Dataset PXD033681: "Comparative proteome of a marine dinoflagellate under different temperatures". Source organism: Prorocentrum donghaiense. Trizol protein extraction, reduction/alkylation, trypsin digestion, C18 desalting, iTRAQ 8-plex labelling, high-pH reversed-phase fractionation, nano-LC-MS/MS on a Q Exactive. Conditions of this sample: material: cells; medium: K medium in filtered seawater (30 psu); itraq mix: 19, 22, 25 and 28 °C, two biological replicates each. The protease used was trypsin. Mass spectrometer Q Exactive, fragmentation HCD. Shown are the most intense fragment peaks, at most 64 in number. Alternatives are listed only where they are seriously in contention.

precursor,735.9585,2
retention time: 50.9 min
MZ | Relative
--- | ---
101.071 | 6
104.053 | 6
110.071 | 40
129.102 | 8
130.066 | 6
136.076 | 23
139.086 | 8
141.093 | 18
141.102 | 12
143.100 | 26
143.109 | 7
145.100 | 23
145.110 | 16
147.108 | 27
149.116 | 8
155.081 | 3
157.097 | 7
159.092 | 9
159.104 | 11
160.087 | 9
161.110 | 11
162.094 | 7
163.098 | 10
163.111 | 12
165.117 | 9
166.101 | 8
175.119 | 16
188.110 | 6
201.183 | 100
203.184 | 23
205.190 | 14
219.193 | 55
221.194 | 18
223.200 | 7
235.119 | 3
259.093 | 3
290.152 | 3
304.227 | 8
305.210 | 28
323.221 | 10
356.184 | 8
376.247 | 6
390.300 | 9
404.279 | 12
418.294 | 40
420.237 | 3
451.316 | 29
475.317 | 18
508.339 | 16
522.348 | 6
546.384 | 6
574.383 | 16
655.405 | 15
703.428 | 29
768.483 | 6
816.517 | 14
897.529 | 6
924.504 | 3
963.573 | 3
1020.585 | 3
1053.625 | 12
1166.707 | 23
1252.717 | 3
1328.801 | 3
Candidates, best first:
  [+304.2054]-LGVEIFGK[+304.2054] 0.99
Modifications: an iTRAQ 8-plex tag on the N-terminus and an iTRAQ 8-plex tag on K8
Chemical formula: C55[13C]14H115N15[15N]2O17
Calculated monoisotopic mass: 1469.9067 Da
Precursor error: -2.9 ppm
Bond coverage: 7 of 7
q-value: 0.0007
Observed mass: 1469.902 Da
Order not shown by the fragments: none
Annotation: cleaved tag (305.210); a1 (390.300); b1 (418.294); y1 (451.316); b2 (475.317); y2 (508.339); a3 (546.384); b3 (574.383); y3 (655.405); b4 (703.428); y4 (768.483); b5 (816.517); y5 (897.529); b6 (963.573); b7 (1020.585); y7 (1053.625)